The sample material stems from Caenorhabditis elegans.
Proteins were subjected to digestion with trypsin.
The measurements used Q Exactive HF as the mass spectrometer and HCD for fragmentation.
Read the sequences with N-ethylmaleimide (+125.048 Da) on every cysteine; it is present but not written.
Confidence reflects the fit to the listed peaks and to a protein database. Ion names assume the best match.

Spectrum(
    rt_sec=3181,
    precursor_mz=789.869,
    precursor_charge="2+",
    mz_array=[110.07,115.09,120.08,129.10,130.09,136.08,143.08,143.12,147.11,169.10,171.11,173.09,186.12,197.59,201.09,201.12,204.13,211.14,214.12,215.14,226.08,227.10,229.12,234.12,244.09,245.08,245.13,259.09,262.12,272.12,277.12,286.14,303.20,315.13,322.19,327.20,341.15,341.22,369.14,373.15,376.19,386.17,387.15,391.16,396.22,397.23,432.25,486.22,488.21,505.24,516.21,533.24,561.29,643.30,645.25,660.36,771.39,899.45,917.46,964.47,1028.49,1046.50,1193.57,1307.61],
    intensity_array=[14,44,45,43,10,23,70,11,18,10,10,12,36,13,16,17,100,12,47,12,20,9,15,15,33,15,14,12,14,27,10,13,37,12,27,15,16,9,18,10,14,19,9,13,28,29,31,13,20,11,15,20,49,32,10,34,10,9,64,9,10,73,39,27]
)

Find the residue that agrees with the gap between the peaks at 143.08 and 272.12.
Here the gap is 129.04, a match for glutamate (E) with its residue mass of 129.04.

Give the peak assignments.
{"y1 +K": 147.11, "y2 +G": 204.13, "y3 +V": 303.20, "y4 +E": 432.25, "y5 +E": 561.29, "y6 +V": 660.36, "y8 +EQ": 917.46, "y9 +E": 1046.50, "y10 +F": 1193.57, "y11 +N": 1307.61, "b2 +AA": 143.08, "b3 +E": 272.12, "b4 +N": 386.17, "b5 +F": 533.24, "y1-H2O": 129.10, "y1-NH3": 130.09, "y2-H2O": 186.12, "y7-NH3": 771.39, "y8-H2O": 899.45, "y9-H2O": 1028.49, "b4-NH3": 369.14, "b5-NH3": 516.21, "b6-NH3": 645.25, "a2": 115.09, "a5": 505.24, "int(AE-CO)": 173.09, "int(AE)": 201.09, "int(VE-CO)": 201.12, "int(EN-H2O)": 226.08, "int(VE)": 229.12, "int(NF-CO)": 234.12, "int(EN)": 244.09, "int(EE)": 259.09, "int(NF)": 262.12, "int(FE)": 277.12, "int(EVG)": 286.14, "int(AEN)": 315.13, "int(ENF-H2O)": 373.15, "int(EEQ)": 387.15, "int(ENF)": 391.16, "int(EEQV)": 486.22, "imm. F": 120.08}

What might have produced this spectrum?
1. AAENFEEQVEEVGK (confidence 99%)

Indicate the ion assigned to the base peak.
It is y2 at m/z 204.13: the last 2 residues (GK), charge 1+.

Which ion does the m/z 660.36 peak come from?
The annotation at m/z 660.36 is y6, which stands for the last 6 residues (VEEVGK), charge 1+.